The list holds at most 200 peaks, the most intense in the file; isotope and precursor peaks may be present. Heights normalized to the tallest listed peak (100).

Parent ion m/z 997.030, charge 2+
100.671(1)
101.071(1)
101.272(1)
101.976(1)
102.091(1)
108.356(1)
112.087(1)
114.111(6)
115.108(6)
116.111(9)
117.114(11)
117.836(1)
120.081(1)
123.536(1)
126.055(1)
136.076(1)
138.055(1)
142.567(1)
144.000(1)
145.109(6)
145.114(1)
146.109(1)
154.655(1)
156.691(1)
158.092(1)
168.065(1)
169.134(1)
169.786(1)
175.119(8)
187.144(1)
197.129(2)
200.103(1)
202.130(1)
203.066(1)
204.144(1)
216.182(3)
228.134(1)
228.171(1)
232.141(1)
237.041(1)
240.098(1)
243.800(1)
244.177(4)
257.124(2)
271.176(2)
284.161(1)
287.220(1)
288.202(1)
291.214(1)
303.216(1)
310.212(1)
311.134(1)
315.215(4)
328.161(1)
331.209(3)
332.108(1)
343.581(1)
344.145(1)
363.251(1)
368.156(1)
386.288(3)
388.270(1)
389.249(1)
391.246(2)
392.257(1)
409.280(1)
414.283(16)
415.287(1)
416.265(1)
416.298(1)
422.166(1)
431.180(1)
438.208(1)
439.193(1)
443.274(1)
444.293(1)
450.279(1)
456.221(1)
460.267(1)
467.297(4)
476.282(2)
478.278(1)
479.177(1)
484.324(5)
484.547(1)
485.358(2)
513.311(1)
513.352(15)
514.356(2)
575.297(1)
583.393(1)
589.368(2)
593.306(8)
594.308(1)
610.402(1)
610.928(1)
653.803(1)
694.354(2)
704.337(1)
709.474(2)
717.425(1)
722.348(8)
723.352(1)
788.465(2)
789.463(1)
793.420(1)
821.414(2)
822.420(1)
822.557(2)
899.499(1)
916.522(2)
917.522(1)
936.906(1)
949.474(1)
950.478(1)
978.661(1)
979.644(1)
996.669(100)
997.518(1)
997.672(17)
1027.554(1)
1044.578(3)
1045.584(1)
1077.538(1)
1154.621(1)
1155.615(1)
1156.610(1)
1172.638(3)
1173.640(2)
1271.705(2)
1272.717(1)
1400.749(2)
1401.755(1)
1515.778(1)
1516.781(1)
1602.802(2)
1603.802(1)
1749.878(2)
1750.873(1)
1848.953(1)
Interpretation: (itraq4)-VFSDEVQQQAQLSTIR (secure)
PTMs: an iTRAQ 4-plex tag on the N-terminus
Calculated mass: 1992.0398 Da
Cleavages seen: 15 of 15
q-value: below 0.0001
Taxon: Mus musculus
Observed mass: 1992.045 Da
Assignments: 117.114 [reporter]; 116.111 [reporter]; 593.306 [b4]; 175.119 [y1]; 722.348 [b5]; 114.111 [reporter]; 115.108 [reporter]; 145.109 [cleaved tag]; 244.177 [b1]; 1172.638 [y10]; 216.182 [a1]; 1044.578 [y9]; 1400.749 [y12]; 821.414 [b6]; 1271.705 [y11]; 271.176 [y2-NH3]; 916.522 [y8]; 1173.640 [y10 M+1]; 476.282 [y4]; 788.465 [y7]; 257.124 [QQ internal]; 1602.802 [y14]; 1749.878 [y15]; 589.368 [y5]; 694.354 [a5]; 391.246 [b2]; 717.425 [y6]; 575.297 [b4-H2O]; 594.308 [b4 M+1]; 1155.615 [y10-NH3]; 723.352 [b5 M+1]; 460.267 [b3-H2O]; 1401.755 [y12 M+1]; 328.161 [QQA internal]; 1045.584 [y9 M+1]; 949.474 [b7]; 1515.778 [y13]; 1750.873 [y15 M+1]; 899.499 [y8-NH3]; 478.278 [b3]; 389.249 [y3]; 158.092 [y1-NH3]; 288.202 [y2]; 456.221 [QQQA internal]; 200.103 [QA internal]; 1272.717 [y11 M+1]; 1027.554 [y9-NH3]; 1154.621 [y10-H2O]; 332.108 [SDE internal]; 822.420 [b6 M+1]; 450.279 [a3]; 1516.781 [y13 M+1]; 950.478 [b7 M+1]; 101.071 [imm Q]; 363.251 [a2]; 793.420 [a6]; 1156.610 [y10-NH3 M+1]; 344.145 [DEV internal]; 479.177 [FSDE internal]; 789.463 [y7 M+1]; 917.522 [y8 M+1]; 1077.538 [b8]; 1603.802 [y14 M+1]; 112.087 [imm R-NH3]; 704.337 [b5-H2O]; 203.066 [SD internal]; 431.180 [SDEV internal]; 228.134 [VQ internal]; 120.081 [imm F]

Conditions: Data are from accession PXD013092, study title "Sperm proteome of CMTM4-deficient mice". The origin of the sample is Mus musculus. Sample conditions: material: sperm; itraq mix: Cmtm4 knockout and wild type. The peptides result from digestion with trypsin. Measurements were performed with Q Exactive as the instrument.